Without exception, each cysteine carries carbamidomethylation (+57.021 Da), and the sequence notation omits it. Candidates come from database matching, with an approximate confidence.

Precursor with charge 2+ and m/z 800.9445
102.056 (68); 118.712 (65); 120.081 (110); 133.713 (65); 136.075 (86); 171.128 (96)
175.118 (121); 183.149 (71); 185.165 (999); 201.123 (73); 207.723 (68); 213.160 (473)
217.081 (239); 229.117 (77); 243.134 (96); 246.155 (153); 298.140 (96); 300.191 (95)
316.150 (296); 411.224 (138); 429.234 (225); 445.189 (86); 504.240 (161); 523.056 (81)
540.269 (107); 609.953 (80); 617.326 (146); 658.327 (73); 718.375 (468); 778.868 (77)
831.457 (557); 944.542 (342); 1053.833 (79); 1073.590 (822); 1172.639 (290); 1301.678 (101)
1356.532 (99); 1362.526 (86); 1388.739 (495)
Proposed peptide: LVSEVELLTLEEAR
Estimated probability: 0.99
Modifications: none; Formula: C70H121N17O25; Theoretical neutral mass: 1599.8720 Da; Share of listed intensity explained: 83%; Backbone bonds with an ion: 11 of 13; Source protein: Ribosomal protein L7/L12 C-terminal domain-containing protein (LOC112277694, A0A7I4ERS9); Residues whose order the peaks leave open: L1-V2
Marked peaks:
102.056 (68) immonium E; 118.712 (65) ?; 120.081 (110) ?; 133.713 (65) ?; 136.075 (86) ?; 171.128 (96) ?
175.118 (121) y1; 183.149 (71) ?; 185.165 (999) a2; 201.123 (73) internal EV-CO; 207.723 (68) ?; 213.160 (473) b2
217.081 (239) internal SE; 229.117 (77) internal EV; 243.134 (96) internal EL; 246.155 (153) y2; 298.140 (96) internal VSE-H2O; 300.191 (95) b3
316.150 (296) internal VSE; 411.224 (138) b4-H2O; 429.234 (225) b4; 445.189 (86) ?; 504.240 (161) y4; 523.056 (81) ?
540.269 (107) ?; 609.953 (80) ?; 617.326 (146) y5; 658.327 (73) ?; 718.375 (468) y6; 778.868 (77) ?
831.457 (557) y7; 944.542 (342) y8; 1053.833 (79) ?; 1073.590 (822) y9; 1172.639 (290) y10; 1301.678 (101) y11
1356.532 (99) ?; 1362.526 (86) ?; 1388.739 (495) y12

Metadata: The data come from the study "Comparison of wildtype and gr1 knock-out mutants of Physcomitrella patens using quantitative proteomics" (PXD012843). Sample from Physcomitrium patens. Sample conditions: material: protonema; treatment: high light; time: 1 h; mixed genotypes: wild type background (plastid roGFP2 sensor line) and gr1 knockout. The proteins had been digested by trypsin. Recorded with HCD fragmentation (instrument: Q Exactive).